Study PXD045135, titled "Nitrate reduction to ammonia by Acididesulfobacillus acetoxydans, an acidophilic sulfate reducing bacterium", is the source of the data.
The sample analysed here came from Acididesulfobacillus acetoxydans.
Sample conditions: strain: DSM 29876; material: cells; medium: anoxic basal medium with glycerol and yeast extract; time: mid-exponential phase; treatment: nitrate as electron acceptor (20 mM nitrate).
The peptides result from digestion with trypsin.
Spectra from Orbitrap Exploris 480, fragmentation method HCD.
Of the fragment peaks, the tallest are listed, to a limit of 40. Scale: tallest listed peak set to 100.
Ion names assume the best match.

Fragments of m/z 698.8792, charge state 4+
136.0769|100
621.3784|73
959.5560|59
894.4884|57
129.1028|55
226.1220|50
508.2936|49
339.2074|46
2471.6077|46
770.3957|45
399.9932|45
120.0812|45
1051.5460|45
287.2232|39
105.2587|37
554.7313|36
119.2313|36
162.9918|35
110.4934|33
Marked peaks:
508.2936 y4
621.3784 y5
959.5560 y8
136.0769 immonium Y
Suggested sequence: SDWELERLKEAAEIYPQLLVYAR - 0.60; alternatively another sequence or form - 0.40
Observed mass: 2791.488 Da